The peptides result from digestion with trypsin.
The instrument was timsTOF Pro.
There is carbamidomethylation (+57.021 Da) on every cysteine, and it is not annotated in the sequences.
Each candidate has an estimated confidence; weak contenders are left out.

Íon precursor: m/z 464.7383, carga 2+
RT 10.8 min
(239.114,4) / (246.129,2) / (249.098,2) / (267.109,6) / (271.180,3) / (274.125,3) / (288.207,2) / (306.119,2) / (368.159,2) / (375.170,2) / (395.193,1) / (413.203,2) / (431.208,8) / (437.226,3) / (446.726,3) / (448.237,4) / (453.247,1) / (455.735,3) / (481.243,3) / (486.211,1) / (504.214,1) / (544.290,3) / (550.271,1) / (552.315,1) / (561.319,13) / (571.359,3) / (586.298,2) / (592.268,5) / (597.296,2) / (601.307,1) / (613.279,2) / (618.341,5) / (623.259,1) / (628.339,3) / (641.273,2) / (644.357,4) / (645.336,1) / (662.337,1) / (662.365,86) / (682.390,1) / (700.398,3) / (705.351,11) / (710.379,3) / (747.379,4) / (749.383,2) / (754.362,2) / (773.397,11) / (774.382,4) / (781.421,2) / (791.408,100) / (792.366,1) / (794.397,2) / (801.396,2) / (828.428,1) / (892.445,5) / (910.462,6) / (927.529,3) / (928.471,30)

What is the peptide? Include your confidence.
HETLCIR (99%)

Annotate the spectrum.
239.114 (a(2)); 246.129 (int LC-CO); 249.098 (b(2)-H2O); 267.109 (b(2)); 271.180 (y(2)-NH3); 274.125 (int LC); 288.207 (y(2)); 368.159 (b(3)); 375.170 (int TLC); 431.208 (y(3)-NH3); 448.237 (y(3)); 453.247 (a(4)); 455.735 (precursor-H2O++); 481.243 (b(4)); 504.214 (int ETLC); 544.290 (y(4)-NH3); 561.319 (y(4)); 613.279 (a(5)); 623.259 (b(5)-H2O); 641.273 (b(5)); 644.357 (y(5)-H2O); 645.336 (y(5)-NH3); 662.365 (y(5)); 754.362 (b(6)); 773.397 (y(6)-H2O); 774.382 (y(6)-NH3); 791.408 (y(6)); 928.471 (precursor)

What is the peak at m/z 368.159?
m/z 368.159 is assigned as b(3), that is, the first 3 residues (HET), charge 1+.

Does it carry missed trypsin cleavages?
There are none.

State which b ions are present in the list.
b2, b3, b4, b5 and b6.

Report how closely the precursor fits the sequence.
Since the calculated m/z is 464.7371, the error works out to +2.6 ppm.